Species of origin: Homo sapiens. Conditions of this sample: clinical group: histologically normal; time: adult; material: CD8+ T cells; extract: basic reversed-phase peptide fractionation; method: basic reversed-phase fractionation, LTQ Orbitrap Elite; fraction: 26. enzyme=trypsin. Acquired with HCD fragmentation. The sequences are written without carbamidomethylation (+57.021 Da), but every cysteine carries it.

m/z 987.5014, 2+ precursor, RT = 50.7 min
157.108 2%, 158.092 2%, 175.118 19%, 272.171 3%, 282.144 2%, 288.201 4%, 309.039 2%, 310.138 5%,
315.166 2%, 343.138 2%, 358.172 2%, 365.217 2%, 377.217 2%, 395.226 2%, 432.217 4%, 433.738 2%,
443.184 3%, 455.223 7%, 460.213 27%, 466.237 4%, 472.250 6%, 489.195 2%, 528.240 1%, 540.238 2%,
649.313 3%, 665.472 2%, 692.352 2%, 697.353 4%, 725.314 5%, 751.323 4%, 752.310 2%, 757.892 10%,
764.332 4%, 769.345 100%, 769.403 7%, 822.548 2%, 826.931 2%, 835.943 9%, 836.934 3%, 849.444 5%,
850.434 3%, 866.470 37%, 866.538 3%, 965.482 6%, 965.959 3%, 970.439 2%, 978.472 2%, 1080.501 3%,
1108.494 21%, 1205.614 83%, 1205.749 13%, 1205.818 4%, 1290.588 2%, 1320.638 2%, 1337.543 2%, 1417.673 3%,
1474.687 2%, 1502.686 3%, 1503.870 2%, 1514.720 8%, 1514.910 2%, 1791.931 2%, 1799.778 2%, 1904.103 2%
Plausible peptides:
#1 TSDRPPDPLEPPSLPAER (90%)
Modifications: none | Precursor error: +1.4 ppm
Peaks accounted for: 157.108 y1-H2O, 158.092 y1-NH3, 175.118 y1, 282.144 PPS internal, 310.138 PPD internal, 358.172 y3-NH3, 395.226 PPSL internal, 432.217 a4, 443.184 b4-NH3, 455.223 y4-NH3, 460.213 b4, 466.237 DRPP internal, 472.250 y4, 540.238 b5-NH3, 649.313 PPDPLE internal, 757.892 y14²⁺, 769.345 b7, 835.943 y15²⁺, 849.444 y8-NH3, 866.470 y8